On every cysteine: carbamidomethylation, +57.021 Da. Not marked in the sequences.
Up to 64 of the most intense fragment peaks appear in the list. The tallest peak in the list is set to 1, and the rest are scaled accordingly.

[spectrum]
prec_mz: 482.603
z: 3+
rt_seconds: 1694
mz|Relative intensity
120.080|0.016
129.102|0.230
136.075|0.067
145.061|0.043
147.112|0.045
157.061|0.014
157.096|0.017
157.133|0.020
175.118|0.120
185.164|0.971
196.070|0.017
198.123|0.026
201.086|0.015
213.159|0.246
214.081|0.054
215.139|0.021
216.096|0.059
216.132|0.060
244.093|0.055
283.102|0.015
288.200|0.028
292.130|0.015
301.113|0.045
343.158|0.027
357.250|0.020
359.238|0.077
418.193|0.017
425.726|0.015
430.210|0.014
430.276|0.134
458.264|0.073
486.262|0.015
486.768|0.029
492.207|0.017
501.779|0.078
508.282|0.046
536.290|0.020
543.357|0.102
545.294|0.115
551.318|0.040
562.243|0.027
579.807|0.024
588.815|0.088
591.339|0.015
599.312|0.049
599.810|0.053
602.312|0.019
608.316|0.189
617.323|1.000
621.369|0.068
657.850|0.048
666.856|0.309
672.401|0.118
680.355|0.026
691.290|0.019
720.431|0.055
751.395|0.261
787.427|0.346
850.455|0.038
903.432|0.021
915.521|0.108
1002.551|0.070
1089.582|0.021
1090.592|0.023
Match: IVGSSSKDELAALR
Est. probability: 99%
Could also be: none in contention
PTMs: none
Calculated monoisotopic mass: 1444.7886 Da
Share of listed intensity explained: 78%
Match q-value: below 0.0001
Protein: Nuclear pore complex protein Nup85 (npp-2, Q22078)
Position in protein: 456-469
Species: Caenorhabditis elegans
Stretches of unproven order: none
Identified fragments: 129.102 is internal VG-CO | 145.061 is internal GS | 157.096 is internal VG | 175.118 is y1 | 185.164 is a2 | 198.123 is internal SK-H2O | 213.159 is b2 | 216.132 is internal SK | 288.200 is y2 | 359.238 is y3 | 418.193 is internal SSKD | 430.276 is y4 | 458.264 is y8²⁺ | 501.779 is y9²⁺ | 536.290 is y10-H2O²⁺ | 543.357 is y5 | 545.294 is y10²⁺ | 579.807 is b12²⁺ | 588.815 is y11²⁺ | 608.316 is y12-H2O²⁺ | 617.323 is y12²⁺ | 657.850 is y13-H2O²⁺ | 666.856 is y13²⁺ | 672.401 is y6 | 787.427 is y7 | 903.432 is b9 | 915.521 is y8 | 1002.551 is y9 | 1089.582 is y10 | 1090.592 is y10 iso1

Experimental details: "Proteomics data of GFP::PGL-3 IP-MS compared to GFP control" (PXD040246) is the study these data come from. organism=Caenorhabditis elegans. Recorded for this sample: material: embryos; treatment: heat stress (26 °C); extract: GFP-Trap immunoprecipitation. The peptides result from digestion with trypsin. The mass spectrometer used was Orbitrap Exploris 480, with HCD as the fragmentation method.